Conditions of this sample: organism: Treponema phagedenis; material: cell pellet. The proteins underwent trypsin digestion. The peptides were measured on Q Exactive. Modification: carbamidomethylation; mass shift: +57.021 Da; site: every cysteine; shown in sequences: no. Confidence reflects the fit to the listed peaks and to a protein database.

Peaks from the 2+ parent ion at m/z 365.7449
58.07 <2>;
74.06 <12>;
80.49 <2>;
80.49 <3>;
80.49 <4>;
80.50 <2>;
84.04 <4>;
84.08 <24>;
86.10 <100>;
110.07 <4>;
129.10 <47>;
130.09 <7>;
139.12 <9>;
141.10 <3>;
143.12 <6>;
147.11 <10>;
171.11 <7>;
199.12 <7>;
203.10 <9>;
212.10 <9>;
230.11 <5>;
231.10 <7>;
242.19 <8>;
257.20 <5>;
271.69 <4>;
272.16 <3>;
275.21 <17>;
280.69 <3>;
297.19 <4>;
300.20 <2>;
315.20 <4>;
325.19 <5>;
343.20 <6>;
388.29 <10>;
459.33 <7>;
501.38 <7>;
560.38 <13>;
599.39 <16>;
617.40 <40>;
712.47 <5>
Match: LGTALKK [high]
Modifications: none
Molecular formula: C33H63N9O9
Theoretical neutral mass: 729.4749 Da
Precursor mass error: +0.5 ppm
Explained intensity: 84%
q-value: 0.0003
Measured neutral mass: 729.475 Da
Annotated peaks: y1 147.11, y2 275.21, y3 388.29, y4 459.33, y5 560.38, y5^2 280.69, y6 617.40, b2 171.11, b3 272.16, b4 343.20, y1-18 129.10, y1-17 130.09, y2-18 257.20, y5-18^2 271.69, y6-18 599.39, y6-18^2 300.20, b4-18 325.19, a2 143.12, a4 315.20, internal-GTA-18 212.10, internal-GTA 230.11, internal-LK 242.19, imm T 74.06, imm K-17 84.08, imm L/I 86.10